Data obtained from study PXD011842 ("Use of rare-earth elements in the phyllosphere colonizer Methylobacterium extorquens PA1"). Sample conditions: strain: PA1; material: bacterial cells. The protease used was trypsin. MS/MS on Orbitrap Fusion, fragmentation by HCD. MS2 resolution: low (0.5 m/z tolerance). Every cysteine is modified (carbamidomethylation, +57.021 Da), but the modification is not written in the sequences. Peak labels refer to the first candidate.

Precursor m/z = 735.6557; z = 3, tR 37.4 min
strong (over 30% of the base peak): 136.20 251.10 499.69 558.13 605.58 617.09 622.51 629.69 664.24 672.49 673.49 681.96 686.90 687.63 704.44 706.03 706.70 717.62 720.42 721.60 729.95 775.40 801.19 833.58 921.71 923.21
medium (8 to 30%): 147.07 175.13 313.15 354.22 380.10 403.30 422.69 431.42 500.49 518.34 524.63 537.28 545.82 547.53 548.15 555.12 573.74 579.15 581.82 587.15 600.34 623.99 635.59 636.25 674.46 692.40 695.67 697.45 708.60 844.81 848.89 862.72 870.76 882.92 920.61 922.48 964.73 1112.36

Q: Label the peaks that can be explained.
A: 175.13 y1; 431.42 y4; 518.34 y5; 605.58 y6; 720.42 y7; 833.58 y8; 555.12 y14+++; 558.13 b8++; 622.51 b9++; 686.90 b10++; 801.19 b12++; 844.81 b13++; 251.10 a2; 729.95 prec-H2O+++; 136.20 imm(Y); 721.60 y7 iso1

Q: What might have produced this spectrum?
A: DYYTRHDYEEIDSSAANR - 0.99